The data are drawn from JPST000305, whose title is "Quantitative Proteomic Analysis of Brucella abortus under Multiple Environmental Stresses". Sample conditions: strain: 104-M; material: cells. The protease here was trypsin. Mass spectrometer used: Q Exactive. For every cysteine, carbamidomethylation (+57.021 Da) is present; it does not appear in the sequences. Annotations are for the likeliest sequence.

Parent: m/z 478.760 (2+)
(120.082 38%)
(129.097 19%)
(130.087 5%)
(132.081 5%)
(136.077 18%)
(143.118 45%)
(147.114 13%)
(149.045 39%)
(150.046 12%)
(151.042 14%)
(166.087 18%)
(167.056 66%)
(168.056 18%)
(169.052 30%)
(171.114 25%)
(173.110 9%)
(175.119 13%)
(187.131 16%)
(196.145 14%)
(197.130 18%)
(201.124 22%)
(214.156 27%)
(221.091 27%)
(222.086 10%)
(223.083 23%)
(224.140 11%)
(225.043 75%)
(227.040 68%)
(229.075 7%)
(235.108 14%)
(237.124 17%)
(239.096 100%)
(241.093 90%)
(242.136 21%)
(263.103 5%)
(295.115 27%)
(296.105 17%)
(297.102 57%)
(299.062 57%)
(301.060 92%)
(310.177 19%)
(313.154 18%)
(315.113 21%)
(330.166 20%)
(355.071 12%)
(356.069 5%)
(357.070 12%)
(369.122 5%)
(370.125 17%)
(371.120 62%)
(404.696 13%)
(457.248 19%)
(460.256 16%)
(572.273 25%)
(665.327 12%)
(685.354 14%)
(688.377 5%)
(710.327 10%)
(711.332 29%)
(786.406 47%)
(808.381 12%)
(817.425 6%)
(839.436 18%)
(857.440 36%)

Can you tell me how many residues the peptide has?
It contains 8 residues.

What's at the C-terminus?
K, lysine.

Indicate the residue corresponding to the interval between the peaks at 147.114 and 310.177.
For a gap of 163.063, the match is tyrosine (Y), with residue mass 163.063.

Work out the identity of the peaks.
147.114 [y1] | 310.177 [y2] | 457.248 [y3] | 572.273 [y4] | 685.354 [y5] | 786.406 [y6] | 857.440 [y7] | 171.114 [b2] | 130.087 [y1-NH3] | 839.436 [y7-H2O] | 143.118 [a2] | 120.082 [F immonium] | 136.077 [Y immonium]

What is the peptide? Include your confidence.
VATLDFYK
P(correct): 99%

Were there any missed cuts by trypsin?
No site was missed.

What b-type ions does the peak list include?
b2.